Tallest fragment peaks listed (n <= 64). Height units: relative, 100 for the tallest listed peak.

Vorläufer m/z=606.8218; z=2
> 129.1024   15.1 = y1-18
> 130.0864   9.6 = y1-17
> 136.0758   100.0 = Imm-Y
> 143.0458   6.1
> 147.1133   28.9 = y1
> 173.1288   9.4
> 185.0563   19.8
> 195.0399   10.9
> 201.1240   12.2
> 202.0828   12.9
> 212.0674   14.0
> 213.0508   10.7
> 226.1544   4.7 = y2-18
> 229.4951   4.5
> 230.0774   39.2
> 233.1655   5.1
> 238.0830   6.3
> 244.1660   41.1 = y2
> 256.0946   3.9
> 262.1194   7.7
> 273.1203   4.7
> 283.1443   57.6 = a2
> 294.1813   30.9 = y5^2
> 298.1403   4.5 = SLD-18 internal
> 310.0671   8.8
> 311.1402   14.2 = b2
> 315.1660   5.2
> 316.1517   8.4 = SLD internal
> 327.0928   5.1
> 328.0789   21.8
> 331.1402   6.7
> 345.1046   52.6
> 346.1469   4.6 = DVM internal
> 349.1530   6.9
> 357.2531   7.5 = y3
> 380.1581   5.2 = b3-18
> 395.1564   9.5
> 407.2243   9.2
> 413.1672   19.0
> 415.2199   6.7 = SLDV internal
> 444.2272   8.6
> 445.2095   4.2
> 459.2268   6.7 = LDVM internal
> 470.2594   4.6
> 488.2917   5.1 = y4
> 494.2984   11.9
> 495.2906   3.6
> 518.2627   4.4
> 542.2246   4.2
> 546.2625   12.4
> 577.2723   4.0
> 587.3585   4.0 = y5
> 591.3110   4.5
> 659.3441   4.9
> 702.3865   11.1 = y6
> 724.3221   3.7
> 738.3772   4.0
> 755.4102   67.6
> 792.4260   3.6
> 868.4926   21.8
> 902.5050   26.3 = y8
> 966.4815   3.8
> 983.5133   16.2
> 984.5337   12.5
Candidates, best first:
1. YFSLDVMLPK (prob. 99%)
Chemical formula: C58H89N11O15S
Theoretical neutral mass: 1211.6260 Da
Share of listed intensity explained: 43%
Cleavages seen: 7 of 9
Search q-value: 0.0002
Residues whose order the peaks leave open: Y1-F2, S3-L4
Probable co-eluting peptide: DNDLFNSLFK, 2+, precursor 606.80. Ions: b2 230.08, b3 345.10, y4 494.30, y6 755.41, y7 868.49

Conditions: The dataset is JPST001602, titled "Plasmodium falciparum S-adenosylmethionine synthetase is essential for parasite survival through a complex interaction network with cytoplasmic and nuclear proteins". Sample details: organism: Plasmodium falciparum; strain: NF54; extract: streptavidin pull-down of biotinylated proteins; method: nanoLC-MS/MS Orbitrap Exploris 480 DDA positive mode. The proteins had been digested by trypsin. MS/MS fragmentation: HCD.